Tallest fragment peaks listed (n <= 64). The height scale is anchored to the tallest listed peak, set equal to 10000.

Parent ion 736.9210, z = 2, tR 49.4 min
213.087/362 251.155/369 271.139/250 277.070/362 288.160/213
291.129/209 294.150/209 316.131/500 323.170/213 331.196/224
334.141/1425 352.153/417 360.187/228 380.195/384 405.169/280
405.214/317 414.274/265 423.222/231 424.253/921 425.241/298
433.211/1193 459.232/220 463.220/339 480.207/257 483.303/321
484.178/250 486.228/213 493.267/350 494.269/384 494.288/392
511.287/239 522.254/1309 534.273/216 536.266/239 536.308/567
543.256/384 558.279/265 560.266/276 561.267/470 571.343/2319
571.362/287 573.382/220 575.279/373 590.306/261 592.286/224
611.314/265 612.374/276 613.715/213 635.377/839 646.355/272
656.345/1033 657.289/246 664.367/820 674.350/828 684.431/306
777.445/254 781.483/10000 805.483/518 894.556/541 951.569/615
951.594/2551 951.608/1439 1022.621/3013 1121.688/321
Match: YSTVAGIPLPDLVK
Conf.: secure
PTMs: none; Molecular formula: C69H113N15O20; Calculated monoisotopic mass: 1471.8286 Da; Precursor error: -0.8 ppm; Explained intensity: 62%; Cleavages seen: 7 of 13; Protein's organism: Brucella abortus
Annotated peaks:
213.087/362(internal PD) 251.155/369(?) 271.139/250(?) 277.070/362(?) 288.160/213(?)
291.129/209(?) 294.150/209(?) 316.131/500(?) 323.170/213(?) 331.196/224(?)
334.141/1425(b3-H2O) 352.153/417(b3) 360.187/228(?) 380.195/384(?) 405.169/280(?)
405.214/317(?) 414.274/265(?) 423.222/231(internal PLPD) 424.253/921(?) 425.241/298(internal PDLV)
433.211/1193(b4-H2O) 459.232/220(?) 463.220/339(?) 480.207/257(?) 483.303/321(?)
484.178/250(?) 486.228/213(?) 493.267/350(?) 494.269/384(?) 494.288/392(?)
511.287/239(?) 522.254/1309(b5) 534.273/216(?) 536.266/239(?) 536.308/567(internal PLPDL)
543.256/384(?) 558.279/265(?) 560.266/276(?) 561.267/470(b6-H2O) 571.343/2319(y5)
571.362/287(?) 573.382/220(?) 575.279/373(?) 590.306/261(?) 592.286/224(?)
611.314/265(?) 612.374/276(?) 613.715/213(?) 635.377/839(internal PLPDLV) 646.355/272(?)
656.345/1033(?) 657.289/246(?) 664.367/820(?) 674.350/828(b7-H2O) 684.431/306(y6)
777.445/254(?) 781.483/10000(y7) 805.483/518(?) 894.556/541(y8) 951.569/615(?)
951.594/2551(y9) 951.608/1439(?) 1022.621/3013(y10) 1121.688/321(y11)

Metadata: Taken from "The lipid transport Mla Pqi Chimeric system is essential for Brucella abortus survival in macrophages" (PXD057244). organism=Brucella abortus. Sample details: material: cell lysate; extract: Strep-tag affinity pull-down of MpcA (MagStrep XT beads). Protease used: trypsin. The instrument used was timsTOF Pro.